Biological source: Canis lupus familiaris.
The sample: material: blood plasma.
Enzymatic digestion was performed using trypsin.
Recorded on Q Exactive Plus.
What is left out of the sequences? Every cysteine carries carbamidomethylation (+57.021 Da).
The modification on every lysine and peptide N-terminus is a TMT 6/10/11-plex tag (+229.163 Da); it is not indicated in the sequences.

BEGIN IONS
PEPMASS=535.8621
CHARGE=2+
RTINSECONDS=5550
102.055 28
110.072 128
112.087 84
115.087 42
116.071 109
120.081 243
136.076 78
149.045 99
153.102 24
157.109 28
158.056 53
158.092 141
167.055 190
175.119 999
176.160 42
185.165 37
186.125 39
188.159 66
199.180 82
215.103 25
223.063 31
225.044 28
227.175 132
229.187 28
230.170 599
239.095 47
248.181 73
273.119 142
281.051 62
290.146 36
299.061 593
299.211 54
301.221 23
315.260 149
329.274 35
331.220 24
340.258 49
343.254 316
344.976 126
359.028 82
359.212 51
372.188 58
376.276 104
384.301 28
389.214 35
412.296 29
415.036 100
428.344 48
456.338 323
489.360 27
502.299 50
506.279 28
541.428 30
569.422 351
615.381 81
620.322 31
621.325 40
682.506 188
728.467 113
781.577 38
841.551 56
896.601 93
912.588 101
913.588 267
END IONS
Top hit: LIIIVDR 99%
Modified residues: only the fixed ones | Elemental formula: C47[13C]4H92N11[15N]O12 | Calculated monoisotopic mass: 1069.7062 Da | Mass error: +3.2 ppm | Intensity explained: 56% | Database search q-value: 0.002 | Cleavage: one end was not made by the enzyme | Residues whose order the peaks leave open: none
Ion assignments:
m/z 112.087: immonium R-NH3
m/z 157.109: y1-H2O
m/z 158.092: y1-NH3
m/z 175.119: y1
m/z 199.180: II-CO internal
m/z 215.103: VD internal
m/z 227.175: II internal
m/z 230.170: tag ion
m/z 273.119: y2-NH3
m/z 290.146: y2
m/z 315.260: a1
m/z 340.258: III internal
m/z 343.254: b1
m/z 372.188: y3-NH3
m/z 389.214: y3
m/z 428.344: a2
m/z 456.338: b2
m/z 502.299: y4
m/z 541.428: a3
m/z 569.422: b3
m/z 615.381: y5
m/z 682.506: b4
m/z 728.467: y6
m/z 781.577: b5
m/z 896.601: b6